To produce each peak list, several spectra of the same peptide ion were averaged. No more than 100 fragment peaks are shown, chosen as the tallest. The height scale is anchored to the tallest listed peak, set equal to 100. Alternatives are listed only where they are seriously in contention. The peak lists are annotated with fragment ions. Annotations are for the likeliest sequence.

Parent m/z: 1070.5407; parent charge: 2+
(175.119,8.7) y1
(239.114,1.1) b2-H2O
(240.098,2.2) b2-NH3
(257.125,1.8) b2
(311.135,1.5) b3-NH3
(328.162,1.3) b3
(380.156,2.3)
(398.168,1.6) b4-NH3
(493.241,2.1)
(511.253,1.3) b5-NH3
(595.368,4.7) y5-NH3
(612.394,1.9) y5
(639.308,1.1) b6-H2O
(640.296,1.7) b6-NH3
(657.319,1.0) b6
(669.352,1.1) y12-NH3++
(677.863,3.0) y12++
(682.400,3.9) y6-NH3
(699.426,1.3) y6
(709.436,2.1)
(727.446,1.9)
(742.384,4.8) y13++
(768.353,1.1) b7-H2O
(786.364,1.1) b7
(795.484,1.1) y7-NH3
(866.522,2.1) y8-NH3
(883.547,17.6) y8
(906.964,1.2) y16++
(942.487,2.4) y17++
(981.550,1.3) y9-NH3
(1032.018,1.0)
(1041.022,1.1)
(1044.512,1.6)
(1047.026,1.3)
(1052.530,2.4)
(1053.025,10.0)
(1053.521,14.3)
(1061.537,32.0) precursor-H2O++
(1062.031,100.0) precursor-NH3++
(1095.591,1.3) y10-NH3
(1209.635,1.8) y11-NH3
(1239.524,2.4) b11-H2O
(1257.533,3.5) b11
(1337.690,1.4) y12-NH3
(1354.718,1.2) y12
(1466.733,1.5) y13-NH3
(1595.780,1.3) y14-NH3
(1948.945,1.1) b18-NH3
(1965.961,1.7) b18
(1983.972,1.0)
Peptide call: QQASLEEQNNDALSPAIRR
Estimated confidence: 0.90
Molecular formula: C87H146N30O33; Theoretical neutral mass: 2139.0669 Da; Bonds covered: 8 of 18; Source protein: Dihydrolipoyllysine-residue succinyltransferase component of 2-oxoglutarate dehydrogenase complex (sucB, P0AFG6); Protein positions: 102-120

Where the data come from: Sample organism: Escherichia coli. Fragmentation: HCD.